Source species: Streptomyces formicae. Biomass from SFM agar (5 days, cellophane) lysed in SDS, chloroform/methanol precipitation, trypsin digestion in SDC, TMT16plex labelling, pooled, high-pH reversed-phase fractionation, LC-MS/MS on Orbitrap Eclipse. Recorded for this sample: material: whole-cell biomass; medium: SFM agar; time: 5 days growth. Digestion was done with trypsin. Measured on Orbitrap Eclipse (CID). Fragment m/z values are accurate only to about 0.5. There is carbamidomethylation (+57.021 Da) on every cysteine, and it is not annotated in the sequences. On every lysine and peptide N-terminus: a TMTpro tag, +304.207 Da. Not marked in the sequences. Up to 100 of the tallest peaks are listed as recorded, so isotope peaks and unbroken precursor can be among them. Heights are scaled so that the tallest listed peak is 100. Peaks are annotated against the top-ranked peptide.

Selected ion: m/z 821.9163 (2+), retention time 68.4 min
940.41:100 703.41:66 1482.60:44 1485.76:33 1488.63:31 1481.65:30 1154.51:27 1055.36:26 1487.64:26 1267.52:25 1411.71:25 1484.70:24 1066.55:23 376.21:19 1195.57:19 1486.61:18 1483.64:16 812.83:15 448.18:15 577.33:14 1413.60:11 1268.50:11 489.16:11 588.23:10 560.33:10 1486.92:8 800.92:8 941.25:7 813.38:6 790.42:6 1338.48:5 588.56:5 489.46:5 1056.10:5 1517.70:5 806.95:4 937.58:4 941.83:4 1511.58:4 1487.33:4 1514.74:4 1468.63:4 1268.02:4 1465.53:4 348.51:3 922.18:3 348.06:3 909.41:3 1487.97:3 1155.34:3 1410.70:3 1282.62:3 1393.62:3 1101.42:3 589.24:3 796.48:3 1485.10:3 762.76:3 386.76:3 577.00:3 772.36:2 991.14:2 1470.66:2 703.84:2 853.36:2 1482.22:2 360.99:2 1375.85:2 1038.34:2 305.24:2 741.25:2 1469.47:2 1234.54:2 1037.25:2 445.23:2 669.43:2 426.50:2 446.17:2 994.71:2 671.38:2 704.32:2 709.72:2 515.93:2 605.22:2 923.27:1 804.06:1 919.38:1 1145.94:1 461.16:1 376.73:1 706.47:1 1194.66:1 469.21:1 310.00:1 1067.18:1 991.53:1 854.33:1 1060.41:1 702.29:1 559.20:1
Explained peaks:
940.41: y_8
703.41: b_4
1154.51: y_10
1055.36: y_9
1267.52: y_11
1411.71: b_10
1066.55: b_7
376.21: b_1
1195.57: b_8
812.83: precursor-H2O++
448.18: y_4
577.33: y_5
489.16: b_2
588.23: b_3
560.33: a_3
941.25: y_8 isotope
790.42: b_5
937.58: b_6
1468.63: b_11
1155.34: y_10 isotope
1282.62: b_9
1393.62: b_10-H2O
772.36: b_5-H2O
853.36: y_7
1469.47: b_11 isotope
854.33: y_7 isotope
Putative peptide: ALVDSFEESEGR 99%
PTMs: only the fixed ones
Monoisotopic mass: 1641.8171 Da
Error: +0.6 ppm
Cleavages seen: 11 of 11
Protein's organism: Streptomyces formicae
Order not fixed by the main ion series: none